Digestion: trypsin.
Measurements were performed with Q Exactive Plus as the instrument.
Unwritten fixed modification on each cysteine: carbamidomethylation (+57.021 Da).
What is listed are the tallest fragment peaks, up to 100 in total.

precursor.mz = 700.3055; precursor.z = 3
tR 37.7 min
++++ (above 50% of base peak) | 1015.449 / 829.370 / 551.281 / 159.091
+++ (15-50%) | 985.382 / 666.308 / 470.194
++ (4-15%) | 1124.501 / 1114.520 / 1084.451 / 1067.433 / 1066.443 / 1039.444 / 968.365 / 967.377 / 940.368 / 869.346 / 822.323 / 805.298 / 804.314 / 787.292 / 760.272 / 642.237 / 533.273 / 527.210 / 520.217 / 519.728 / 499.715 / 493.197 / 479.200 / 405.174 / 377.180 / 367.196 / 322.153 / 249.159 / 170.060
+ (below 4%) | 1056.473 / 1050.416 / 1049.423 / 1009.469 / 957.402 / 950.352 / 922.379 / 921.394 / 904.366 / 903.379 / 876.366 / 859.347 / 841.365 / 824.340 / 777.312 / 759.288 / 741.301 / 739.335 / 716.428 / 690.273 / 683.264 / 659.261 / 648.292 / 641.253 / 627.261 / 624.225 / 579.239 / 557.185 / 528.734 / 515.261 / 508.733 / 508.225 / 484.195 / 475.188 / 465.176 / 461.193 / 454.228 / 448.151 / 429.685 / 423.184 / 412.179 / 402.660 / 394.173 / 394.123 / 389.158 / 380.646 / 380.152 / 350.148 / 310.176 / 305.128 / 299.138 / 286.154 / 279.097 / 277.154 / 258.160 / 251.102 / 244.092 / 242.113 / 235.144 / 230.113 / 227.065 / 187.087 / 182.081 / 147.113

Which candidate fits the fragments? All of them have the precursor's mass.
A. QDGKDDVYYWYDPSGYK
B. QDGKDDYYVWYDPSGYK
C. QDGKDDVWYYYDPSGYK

Best fit: B
Matches among the b and y ions: 14 for A, 16 for B and 9 for C.

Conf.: 99%
Fragment ions: 147.113 y1; 159.091 immonium W; 227.065 b2-NH3; 242.113 int PSG; 244.092 b2; 251.102 int DY-CO; 258.160 int VW-CO; 279.097 int DY; 286.154 int VW; 310.176 y2; 322.153 int WY-CO; 350.148 int WY; 367.196 y3; 394.123 int DDY; 402.660 b7-H2O++; 405.174 int PSGY; 412.179 b4-NH3; 454.228 y4; 465.176 int WYD; 484.195 b8-H2O++; 493.197 b8++; 499.715 y8-NH3++; 508.225 y8++; 527.210 b5-NH3; 533.273 y5-H2O; 551.281 y5; 557.185 int DDYY; 627.261 b10-NH3++; 641.253 b6-H2O; 642.237 b6-NH3; 648.292 y6-H2O; 659.261 b6; 666.308 y6; 804.314 b7-H2O; 805.298 b7-NH3; 822.323 b7; 829.370 y7; 967.377 b8-H2O; 968.365 b8-NH3; 985.382 b8; 1015.449 y8; 1066.443 b9-H2O; 1067.433 b9-NH3; 1084.451 b9; 1114.520 y9